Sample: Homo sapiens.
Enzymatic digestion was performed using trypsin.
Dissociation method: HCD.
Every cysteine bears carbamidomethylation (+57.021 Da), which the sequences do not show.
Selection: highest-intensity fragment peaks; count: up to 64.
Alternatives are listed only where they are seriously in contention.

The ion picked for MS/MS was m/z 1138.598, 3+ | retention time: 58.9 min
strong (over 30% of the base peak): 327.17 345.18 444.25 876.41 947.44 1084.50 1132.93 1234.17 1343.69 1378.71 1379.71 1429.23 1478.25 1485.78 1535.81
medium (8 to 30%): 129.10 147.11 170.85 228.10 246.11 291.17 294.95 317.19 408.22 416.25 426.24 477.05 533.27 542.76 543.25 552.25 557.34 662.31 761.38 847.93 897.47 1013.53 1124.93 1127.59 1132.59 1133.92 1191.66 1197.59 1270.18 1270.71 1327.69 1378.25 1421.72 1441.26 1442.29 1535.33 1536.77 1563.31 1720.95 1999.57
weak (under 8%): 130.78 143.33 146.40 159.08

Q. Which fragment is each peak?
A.
  1485.78 y28(2+)
  1132.93 p-NH3(3+)
  1429.23 y27(2+)
  1084.50 y10
  947.44 y9
  327.17 b4-H2O
  345.18 b4
  876.41 y8
  444.25 b5
  1234.17 b24(2+)
  1378.71 y26(2+)
  1535.33 y29(2+)
  246.11 b3
  416.25 a5
  1441.26 b28(2+)
  1421.72 y13-NH3
  847.93 y16(2+)
  426.24 b5-H2O
  291.17 y3
  761.38 y7
  228.10 b3-H2O
  1197.59 y11
  533.27 y5
  897.47 y17(2+)
  1132.59 p-H2O(3+)
  542.76 y10(2+)
  129.10 y1-H2O
  317.19 a4
  557.34 b6
  662.31 y6
  147.11 y1
  159.08 b2

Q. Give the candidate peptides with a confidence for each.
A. TGSVVLTASTDLRGYVVGQALQLHADVENQSGK
Confidence in the match: 0.99

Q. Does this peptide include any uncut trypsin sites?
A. The chain stayed uncut after R13, which makes 1.

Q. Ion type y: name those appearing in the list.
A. y1, y3, y5, y6, y7, y8, y9, y10, y11, y16, y17, y26, y27, y28 and y29.

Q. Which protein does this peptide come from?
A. Arrestin domain-containing protein 1 (ARRDC1, Q8N5I2), residues 163 to 195.